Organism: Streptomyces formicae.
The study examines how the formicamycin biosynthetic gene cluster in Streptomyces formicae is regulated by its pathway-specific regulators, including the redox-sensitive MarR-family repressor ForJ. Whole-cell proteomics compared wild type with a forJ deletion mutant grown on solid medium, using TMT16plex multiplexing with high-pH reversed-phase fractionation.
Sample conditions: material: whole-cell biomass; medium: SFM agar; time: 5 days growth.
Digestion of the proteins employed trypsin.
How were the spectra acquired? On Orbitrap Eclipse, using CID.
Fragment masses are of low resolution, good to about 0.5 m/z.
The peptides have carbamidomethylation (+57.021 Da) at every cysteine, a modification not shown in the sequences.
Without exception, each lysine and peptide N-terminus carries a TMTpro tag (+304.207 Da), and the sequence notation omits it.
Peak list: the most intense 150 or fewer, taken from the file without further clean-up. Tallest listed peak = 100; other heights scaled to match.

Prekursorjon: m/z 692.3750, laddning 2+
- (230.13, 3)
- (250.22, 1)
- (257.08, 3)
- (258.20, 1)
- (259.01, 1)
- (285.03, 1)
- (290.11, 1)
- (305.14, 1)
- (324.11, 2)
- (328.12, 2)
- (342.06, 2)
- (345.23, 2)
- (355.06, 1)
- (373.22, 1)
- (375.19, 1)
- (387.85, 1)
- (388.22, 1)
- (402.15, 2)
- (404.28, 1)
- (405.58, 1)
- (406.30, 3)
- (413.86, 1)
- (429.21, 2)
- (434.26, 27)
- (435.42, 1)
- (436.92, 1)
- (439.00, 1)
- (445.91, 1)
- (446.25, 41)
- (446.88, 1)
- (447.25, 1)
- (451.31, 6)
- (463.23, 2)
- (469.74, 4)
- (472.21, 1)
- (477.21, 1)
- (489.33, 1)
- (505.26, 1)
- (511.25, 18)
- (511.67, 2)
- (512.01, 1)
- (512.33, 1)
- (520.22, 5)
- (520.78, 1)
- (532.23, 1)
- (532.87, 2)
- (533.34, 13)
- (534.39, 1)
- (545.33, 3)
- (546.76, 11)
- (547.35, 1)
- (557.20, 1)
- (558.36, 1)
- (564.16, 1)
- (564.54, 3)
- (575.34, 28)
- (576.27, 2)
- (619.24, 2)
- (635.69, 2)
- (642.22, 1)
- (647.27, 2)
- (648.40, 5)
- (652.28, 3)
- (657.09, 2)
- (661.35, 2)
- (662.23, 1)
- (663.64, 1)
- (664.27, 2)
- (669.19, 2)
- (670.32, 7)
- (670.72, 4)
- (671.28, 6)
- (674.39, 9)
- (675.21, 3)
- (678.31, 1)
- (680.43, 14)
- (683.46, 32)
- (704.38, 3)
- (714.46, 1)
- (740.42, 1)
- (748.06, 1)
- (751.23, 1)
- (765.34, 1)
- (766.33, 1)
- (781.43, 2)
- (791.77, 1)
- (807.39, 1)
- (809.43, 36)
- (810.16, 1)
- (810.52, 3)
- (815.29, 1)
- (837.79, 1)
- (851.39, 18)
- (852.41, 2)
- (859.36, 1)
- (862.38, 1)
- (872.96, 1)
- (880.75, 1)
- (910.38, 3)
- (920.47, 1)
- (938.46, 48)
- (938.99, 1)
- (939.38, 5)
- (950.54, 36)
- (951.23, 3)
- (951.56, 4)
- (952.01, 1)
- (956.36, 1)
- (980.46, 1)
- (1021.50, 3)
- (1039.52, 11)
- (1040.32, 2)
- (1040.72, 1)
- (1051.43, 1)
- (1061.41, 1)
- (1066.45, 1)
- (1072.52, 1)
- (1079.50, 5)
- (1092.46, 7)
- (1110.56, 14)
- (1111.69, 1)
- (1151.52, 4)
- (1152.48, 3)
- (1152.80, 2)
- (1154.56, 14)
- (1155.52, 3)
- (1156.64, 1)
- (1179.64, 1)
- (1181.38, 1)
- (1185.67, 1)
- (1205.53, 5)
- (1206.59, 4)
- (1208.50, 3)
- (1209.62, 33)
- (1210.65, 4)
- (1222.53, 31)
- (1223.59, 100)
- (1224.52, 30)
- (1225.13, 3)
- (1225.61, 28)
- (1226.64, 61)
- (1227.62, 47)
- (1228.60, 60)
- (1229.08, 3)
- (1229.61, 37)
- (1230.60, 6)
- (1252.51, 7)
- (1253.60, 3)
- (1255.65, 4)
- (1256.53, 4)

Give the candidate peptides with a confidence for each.
EVFEETAVR [secure]

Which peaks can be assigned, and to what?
[(257.08, "y2-NH3"), (345.23, "y3"), (406.30, "a1"), (429.21, "y4-NH3"), (434.26, "b1"), (435.42, "b1 isotope"), (446.25, "y4"), (533.34, "b2"), (534.39, "b2 isotope"), (575.34, "y5"), (576.27, "y5 isotope"), (680.43, "b3"), (683.46, "parent-H2O++"), (704.38, "y6"), (781.43, "a4"), (809.43, "b4"), (851.39, "y7"), (852.41, "y7 isotope"), (938.46, "b5"), (950.54, "y8"), (1021.50, "b6-H2O"), (1039.52, "b6"), (1040.32, "b6 isotope"), (1092.46, "b7-H2O"), (1110.56, "b7"), (1111.69, "b7 isotope"), (1209.62, "b8"), (1210.65, "b8 isotope")]

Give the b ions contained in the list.
b1, b2, b3, b4, b5, b6, b7 and b8.